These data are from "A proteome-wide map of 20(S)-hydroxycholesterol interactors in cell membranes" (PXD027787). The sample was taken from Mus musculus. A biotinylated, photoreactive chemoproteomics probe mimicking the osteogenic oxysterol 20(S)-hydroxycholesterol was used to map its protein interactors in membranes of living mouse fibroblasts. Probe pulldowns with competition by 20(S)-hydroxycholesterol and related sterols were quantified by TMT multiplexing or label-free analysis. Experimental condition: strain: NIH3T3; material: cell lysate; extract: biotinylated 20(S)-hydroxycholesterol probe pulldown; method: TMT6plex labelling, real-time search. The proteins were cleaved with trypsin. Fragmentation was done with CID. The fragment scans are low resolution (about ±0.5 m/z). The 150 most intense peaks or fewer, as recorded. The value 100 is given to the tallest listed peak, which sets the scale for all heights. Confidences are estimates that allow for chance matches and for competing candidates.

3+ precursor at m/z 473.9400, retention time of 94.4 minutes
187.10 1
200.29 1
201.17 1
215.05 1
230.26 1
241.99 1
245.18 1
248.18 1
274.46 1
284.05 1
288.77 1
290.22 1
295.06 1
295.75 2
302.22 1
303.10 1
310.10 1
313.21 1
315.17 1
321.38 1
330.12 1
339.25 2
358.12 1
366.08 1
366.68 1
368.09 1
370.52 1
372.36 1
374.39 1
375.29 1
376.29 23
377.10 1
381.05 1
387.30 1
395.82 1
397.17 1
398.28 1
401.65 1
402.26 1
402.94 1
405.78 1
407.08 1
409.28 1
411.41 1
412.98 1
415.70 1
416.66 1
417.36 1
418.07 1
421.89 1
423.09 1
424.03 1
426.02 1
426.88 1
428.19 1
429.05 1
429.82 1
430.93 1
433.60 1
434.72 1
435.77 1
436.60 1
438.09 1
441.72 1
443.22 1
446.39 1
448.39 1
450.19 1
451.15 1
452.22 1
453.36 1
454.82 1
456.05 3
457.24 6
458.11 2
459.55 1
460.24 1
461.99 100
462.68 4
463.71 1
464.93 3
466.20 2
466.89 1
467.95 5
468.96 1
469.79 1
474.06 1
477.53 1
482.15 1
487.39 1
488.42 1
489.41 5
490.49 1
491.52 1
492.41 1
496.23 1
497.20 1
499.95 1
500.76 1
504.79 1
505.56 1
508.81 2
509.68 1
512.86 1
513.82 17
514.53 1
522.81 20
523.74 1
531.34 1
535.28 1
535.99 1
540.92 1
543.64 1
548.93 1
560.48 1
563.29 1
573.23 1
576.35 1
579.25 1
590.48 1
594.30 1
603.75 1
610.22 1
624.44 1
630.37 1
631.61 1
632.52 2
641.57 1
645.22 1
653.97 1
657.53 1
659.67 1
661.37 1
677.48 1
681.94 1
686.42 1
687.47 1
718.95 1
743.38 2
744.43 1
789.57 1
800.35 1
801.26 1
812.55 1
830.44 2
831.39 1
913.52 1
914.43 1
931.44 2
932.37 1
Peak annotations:
376.29: y1
489.41: y2
295.75: y3++
339.25: y4++
743.38: b6
931.44: b8
466.20: b8++
522.81: b9++
457.24: b8-H2O++
513.82: b9-H2O++
467.95: precursor-H2O+++
377.10: y1 13C
490.49: y2 13C
744.43: b6 13C
932.37: b8 13C
ID: SHLEYLSTLK[TMT6plex]
Conf.: moderate
Other possibilities: [TMT6plex]-GMEPWTLK[TMT6plex] - very low
More than one sequence is compatible with the scan.
Neutral mass: 1418.798 Da